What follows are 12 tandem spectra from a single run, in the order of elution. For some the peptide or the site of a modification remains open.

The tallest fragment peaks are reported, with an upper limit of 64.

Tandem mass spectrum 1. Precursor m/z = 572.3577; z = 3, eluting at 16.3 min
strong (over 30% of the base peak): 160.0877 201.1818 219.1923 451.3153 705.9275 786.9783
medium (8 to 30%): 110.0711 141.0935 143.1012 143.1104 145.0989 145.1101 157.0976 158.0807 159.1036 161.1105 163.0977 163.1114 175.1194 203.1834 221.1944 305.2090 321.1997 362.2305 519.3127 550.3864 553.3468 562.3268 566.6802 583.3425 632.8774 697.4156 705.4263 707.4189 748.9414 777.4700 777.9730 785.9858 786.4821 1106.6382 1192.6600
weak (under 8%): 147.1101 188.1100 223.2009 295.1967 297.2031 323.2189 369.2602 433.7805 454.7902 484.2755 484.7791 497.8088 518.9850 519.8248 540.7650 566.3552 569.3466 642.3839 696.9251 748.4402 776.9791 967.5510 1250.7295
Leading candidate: (itraq8)-GK(itraq8)NEQVK(itraq8) (confidence 90%)
Matched peaks: {"b1": 362.2305, "y1": 451.3153, "b3^2+": 454.7902, "b4^2+": 519.3127, "y2": 550.3864, "precursor-H2O^3+": 566.3552, "precursor-NH3^3+": 566.6802, "b5^2+": 583.3425, "b6^2+": 632.8774}

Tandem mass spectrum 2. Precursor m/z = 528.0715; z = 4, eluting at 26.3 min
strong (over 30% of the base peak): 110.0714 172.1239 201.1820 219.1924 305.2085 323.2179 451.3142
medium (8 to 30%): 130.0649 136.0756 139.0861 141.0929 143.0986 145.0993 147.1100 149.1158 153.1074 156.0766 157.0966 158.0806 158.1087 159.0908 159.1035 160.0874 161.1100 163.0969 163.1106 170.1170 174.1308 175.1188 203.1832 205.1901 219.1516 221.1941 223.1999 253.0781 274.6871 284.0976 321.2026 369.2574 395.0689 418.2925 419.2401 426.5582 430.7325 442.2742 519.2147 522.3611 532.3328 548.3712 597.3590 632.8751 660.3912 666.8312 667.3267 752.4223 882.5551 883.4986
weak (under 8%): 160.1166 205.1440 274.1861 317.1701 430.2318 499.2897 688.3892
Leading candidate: (itraq8)-K(itraq8)PTEEAPISPK(itraq8) (confidence 45%); alternatively (itraq8)-K(itraq8)PTEEAPLSPK(itraq8) (confidence 45%)
Matched peaks (top candidate): {"y2^2+": 274.6871, "b1^2+": 369.2574, "y1": 451.3142, "y2": 548.3712, "b5^2+": 597.3590, "b6^2+": 632.8751}

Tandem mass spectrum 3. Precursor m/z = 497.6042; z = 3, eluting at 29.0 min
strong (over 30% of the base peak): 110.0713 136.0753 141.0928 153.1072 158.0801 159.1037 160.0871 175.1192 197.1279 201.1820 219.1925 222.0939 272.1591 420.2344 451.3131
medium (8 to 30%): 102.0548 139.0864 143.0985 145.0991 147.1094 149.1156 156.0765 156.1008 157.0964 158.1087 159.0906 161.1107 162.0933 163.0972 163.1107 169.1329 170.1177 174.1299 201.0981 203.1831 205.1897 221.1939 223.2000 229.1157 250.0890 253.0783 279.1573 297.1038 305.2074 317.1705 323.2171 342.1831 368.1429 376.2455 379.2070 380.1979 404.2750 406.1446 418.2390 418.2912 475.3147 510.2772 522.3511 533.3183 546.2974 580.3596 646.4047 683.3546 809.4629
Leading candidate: (itraq8)-AVVEASNHFGR (confidence 40%); alternatively something else (confidence 60%)
Matched peaks: {"E immonium": 102.0548, "H immonium": 110.0713, "y1": 175.1192, "b1": 376.2455, "y3": 379.2070, "b2": 475.3147}

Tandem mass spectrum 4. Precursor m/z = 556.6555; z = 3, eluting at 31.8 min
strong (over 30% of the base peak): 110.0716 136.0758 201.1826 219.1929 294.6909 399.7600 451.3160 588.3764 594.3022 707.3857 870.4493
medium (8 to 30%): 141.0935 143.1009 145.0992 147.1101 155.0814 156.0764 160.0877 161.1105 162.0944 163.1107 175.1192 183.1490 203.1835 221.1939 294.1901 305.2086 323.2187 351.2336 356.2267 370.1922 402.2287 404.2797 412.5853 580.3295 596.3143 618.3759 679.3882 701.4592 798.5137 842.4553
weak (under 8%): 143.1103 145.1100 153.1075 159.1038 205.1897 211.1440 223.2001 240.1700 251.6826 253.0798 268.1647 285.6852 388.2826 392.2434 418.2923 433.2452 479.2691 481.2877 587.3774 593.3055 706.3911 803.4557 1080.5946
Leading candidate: (itraq8)-SSDLYPLHK(itraq8) (confidence 99%)
Matched peaks: {"H immonium": 110.0716, "Y immonium": 136.0758, "internal PL-CO": 183.1490, "internal PL": 211.1440, "y2^2+": 294.6909, "y3^2+": 351.2336, "b1": 392.2434, "y4^2+": 399.7600, "y1": 451.3160, "y5^2+": 481.2877, "y2": 588.3764, "b3": 594.3022, "a4": 679.3882, "y3": 701.4592, "b4": 707.3857, "y4": 798.5137, "a5": 842.4553, "b5": 870.4493, "b7": 1080.5946}

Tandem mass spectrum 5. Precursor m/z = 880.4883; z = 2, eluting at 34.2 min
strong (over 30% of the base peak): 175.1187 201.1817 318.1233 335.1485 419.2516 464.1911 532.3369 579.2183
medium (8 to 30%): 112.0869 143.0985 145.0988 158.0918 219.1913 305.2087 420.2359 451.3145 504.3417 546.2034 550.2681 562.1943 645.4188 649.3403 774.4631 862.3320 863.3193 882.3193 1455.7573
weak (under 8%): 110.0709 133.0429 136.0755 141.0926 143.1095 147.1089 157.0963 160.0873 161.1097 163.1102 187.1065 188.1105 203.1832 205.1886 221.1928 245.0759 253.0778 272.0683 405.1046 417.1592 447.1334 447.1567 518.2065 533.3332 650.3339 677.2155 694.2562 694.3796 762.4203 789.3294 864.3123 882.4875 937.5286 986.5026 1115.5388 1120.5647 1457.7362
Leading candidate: (itraq8)-NLIEYENEK(itraq8) (confidence 99%)
Matched peaks: {"Y immonium": 136.0755, "tag ion": 305.2087, "b1": 419.2516, "y1": 451.3145, "a2": 504.3417, "b2": 532.3369, "b3": 645.4188, "b4": 774.4631, "b5": 937.5286, "y5": 986.5026, "y6": 1115.5388}

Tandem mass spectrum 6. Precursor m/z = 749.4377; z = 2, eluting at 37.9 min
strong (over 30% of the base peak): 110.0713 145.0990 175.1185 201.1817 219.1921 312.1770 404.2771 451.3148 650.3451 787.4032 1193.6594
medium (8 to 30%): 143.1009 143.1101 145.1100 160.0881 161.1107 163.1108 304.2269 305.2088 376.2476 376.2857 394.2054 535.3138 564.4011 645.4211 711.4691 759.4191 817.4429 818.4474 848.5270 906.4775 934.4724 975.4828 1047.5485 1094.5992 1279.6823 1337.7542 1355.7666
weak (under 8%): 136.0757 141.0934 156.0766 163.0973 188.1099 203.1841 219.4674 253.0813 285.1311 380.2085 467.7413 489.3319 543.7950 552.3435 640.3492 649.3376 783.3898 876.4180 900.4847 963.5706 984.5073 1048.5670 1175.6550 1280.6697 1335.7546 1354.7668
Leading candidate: (itraq8)-VMDHFIK(itraq8) (confidence 99%)
Matched peaks: {"H immonium": 110.0713, "tag ion": 305.2088, "a1": 376.2857, "b4^2+": 394.2054, "b1": 404.2771, "y1": 451.3148, "b5^2+": 467.7413, "b2": 535.3138, "y2": 564.4011, "b3": 650.3451, "y3": 711.4691, "b4": 787.4032, "y4": 848.5270, "a5": 906.4775, "b5": 934.4724, "b6": 1047.5485, "y6": 1094.5992}

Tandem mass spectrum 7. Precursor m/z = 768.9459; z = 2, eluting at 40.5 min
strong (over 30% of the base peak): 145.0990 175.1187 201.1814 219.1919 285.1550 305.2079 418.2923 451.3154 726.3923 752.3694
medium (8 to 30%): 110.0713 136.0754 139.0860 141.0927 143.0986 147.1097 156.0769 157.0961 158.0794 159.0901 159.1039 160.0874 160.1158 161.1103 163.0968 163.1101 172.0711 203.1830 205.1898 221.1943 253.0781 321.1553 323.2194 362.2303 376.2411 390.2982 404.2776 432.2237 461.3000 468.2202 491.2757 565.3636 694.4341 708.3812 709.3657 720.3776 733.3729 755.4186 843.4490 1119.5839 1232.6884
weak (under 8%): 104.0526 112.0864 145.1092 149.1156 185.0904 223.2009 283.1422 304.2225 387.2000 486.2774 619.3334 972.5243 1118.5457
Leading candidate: (itraq8)-LFYDGSVK(itraq8) (confidence 98%)
Matched peaks: {"Y immonium": 136.0754, "tag ion": 305.2079, "a1": 390.2982, "b1": 418.2923, "y1": 451.3154, "b2": 565.3636, "y4": 694.4341, "b4": 843.4490, "y6": 972.5243, "y7": 1119.5839}

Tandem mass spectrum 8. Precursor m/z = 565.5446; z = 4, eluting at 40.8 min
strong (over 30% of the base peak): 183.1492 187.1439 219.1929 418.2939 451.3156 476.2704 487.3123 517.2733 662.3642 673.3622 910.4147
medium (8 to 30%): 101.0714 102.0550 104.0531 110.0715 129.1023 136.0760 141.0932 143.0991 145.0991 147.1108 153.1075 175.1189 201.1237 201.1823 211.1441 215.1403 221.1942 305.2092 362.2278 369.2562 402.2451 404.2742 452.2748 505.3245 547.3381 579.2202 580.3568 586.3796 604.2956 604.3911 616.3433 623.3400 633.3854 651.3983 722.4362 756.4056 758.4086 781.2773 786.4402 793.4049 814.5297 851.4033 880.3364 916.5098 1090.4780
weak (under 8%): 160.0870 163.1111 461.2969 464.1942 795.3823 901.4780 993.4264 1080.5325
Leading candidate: (itraq8)-IEDMSQQAQMAAAEK(itraq8) (confidence 99%)
Matched peaks: {"Q immonium": 101.0714, "E immonium": 102.0550, "M immonium": 104.0531, "tag ion": 305.2092, "b1": 418.2939, "y1": 451.3156, "b2": 547.3381, "y2": 580.3568, "y3-H2O": 633.3854, "y3": 651.3983, "b3": 662.3642, "y4": 722.4362, "b4": 793.4049}

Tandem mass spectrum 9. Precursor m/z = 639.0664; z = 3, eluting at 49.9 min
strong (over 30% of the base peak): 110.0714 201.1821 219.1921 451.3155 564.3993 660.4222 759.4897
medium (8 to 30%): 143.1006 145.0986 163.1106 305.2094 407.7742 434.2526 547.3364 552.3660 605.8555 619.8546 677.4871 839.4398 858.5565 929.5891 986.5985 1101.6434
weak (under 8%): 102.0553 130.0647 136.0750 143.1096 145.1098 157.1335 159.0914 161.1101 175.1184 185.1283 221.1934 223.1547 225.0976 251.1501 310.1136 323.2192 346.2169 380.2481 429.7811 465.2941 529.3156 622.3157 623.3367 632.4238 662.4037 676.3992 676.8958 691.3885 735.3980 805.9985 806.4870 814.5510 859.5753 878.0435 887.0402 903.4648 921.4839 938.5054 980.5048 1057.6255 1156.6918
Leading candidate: (itraq8)-ELLVVAGDHLLK(itraq8) (confidence 99%)
Matched peaks: {"E immonium": 102.0553, "H immonium": 110.0714, "internal HL-CO": 223.1547, "internal HL": 251.1501, "tag ion": 305.2094, "internal GDH": 310.1136, "y4^2+": 407.7742, "b1": 434.2526, "y1": 451.3155, "y5^2+": 465.2941, "y7^2+": 529.3156, "b2": 547.3364, "y2": 564.3993, "b9^2+": 619.8546, "a3": 632.4238, "b3": 660.4222, "b10^2+": 676.3992, "b10^2+ 13C": 676.8958, "y3": 677.4871, "b4": 759.4897, "y4": 814.5510, "b5": 858.5565, "b6": 929.5891, "y6": 986.5985, "y7": 1057.6255, "b8": 1101.6434, "y8": 1156.6918}

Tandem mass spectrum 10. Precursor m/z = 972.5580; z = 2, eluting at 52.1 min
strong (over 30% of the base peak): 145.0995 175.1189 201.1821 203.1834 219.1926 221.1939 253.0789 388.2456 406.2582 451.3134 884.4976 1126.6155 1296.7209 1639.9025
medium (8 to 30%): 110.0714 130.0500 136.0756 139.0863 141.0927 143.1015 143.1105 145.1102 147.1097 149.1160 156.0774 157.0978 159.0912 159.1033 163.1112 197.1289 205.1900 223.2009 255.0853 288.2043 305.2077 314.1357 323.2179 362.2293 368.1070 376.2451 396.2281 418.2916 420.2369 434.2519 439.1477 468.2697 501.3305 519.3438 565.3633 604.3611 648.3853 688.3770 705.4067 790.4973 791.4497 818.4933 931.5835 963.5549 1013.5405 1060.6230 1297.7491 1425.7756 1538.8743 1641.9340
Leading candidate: (itraq8)-TIEGILEPVAQQVSR (confidence 99%)
Matched peaks: {"y1": 175.1189, "b1": 406.2582, "b2-H2O": 501.3305, "b2": 519.3438, "b3": 648.3853, "y6": 688.3770, "b4": 705.4067, "a5": 790.4973, "b5": 818.4933, "y8": 884.4976, "b6": 931.5835, "precursor-H2O^2+": 963.5549, "y9": 1013.5405, "b7": 1060.6230, "y10": 1126.6155, "y12": 1296.7209, "y13": 1425.7756, "y14": 1538.8743}

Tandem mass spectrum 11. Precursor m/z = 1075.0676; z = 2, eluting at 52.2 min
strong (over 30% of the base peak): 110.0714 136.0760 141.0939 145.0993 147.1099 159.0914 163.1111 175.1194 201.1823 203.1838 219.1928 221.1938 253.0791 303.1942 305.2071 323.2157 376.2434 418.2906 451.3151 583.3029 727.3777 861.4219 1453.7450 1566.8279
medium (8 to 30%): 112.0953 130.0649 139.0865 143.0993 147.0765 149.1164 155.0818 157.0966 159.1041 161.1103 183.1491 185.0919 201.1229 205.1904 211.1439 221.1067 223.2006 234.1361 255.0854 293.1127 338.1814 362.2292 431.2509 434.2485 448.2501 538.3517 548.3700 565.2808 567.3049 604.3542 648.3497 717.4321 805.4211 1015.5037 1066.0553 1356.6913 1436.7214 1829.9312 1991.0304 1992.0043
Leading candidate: (itraq8)-YDLPPGVLEHFETATR (confidence 90%)
Matched peaks: {"H immonium": 110.0714, "Y immonium": 136.0760, "y1": 175.1194, "y4": 448.2501, "b2": 583.3029, "y13^2+": 727.3777, "y7": 861.4219, "precursor-H2O^2+": 1066.0553, "y12": 1356.6913, "y13-NH3": 1436.7214, "y13": 1453.7450, "y14": 1566.8279}

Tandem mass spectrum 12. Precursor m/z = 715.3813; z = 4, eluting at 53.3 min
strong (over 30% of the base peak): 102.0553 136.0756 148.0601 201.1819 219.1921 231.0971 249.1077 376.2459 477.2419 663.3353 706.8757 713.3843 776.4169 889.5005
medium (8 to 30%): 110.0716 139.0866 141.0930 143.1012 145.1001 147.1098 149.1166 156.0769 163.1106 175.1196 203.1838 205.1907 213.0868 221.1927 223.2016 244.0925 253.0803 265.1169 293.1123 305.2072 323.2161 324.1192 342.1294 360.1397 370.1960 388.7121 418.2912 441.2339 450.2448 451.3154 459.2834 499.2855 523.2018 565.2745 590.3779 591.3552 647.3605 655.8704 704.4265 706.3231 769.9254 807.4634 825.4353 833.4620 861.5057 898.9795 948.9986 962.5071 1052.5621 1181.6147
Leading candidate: (itraq8)-ATLNEETEQLDEALK(itraq8)DFQR (confidence 99%)
Matched peaks: {"E immonium": 102.0553, "y1": 175.1196, "internal EET-H2O": 342.1294, "internal EET": 360.1397, "b1": 376.2459, "y3": 450.2448, "b2-H2O": 459.2834, "y5^2+": 499.2855, "y4": 565.2745, "b3": 590.3779, "y7^2+": 591.3552, "y8-NH3^2+": 647.3605, "y8^2+": 655.8704, "b4": 704.4265, "y9^2+": 713.3843, "y10^2+": 769.9254, "y11-NH3^2+": 825.4353, "b5": 833.4620, "y13^2+": 948.9986, "b6": 962.5071}

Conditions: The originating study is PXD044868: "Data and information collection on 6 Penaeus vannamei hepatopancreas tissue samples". organism=Penaeus vannamei. Sample details: material: hepatopancreas; treatment: white spot syndrome virus infection; time: 12 h post infection. enzyme=trypsin. Spectra from Q Exactive HF.